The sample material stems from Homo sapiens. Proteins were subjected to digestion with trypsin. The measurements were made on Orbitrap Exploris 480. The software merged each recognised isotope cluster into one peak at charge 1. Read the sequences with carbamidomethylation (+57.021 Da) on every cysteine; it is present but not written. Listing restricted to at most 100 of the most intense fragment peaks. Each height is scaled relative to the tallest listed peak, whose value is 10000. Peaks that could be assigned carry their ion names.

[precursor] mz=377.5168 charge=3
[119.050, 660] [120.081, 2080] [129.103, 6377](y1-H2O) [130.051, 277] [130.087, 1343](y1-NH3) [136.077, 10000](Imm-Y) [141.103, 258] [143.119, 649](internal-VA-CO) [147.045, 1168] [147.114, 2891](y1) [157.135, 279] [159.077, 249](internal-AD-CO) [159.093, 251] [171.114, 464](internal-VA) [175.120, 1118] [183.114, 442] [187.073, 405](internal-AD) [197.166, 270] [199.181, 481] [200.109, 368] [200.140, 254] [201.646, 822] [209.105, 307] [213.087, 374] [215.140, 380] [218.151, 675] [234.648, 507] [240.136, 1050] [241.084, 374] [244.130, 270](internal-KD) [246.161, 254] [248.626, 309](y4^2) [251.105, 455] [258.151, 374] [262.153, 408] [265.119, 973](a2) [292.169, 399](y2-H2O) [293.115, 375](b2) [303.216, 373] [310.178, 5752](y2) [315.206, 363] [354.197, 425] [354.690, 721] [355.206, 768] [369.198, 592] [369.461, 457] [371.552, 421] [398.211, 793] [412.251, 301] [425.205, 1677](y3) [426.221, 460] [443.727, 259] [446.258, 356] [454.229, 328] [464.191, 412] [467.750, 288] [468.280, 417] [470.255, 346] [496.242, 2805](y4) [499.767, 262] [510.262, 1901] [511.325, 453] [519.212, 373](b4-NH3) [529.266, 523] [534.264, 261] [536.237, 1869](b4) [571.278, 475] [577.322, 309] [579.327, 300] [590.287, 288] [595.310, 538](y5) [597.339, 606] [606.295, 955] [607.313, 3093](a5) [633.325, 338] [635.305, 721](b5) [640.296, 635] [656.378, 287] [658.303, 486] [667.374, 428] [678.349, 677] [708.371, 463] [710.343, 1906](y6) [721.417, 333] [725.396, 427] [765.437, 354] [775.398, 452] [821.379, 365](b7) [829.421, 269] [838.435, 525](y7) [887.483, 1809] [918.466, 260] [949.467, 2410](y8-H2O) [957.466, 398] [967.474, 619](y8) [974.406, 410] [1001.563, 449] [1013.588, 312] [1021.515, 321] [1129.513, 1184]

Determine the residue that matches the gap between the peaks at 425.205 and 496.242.
The spacing of 71.037 matches alanine (A), whose residue mass is 71.037.

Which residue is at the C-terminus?
It is lysine (K).

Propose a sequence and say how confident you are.
YEKDVADYK (0.99)

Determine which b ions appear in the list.
b2, b4, b5 and b7.

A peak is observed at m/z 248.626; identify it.
For m/z 248.626, the assignment is y4^2: the last 4 residues (ADYK), charge 2+.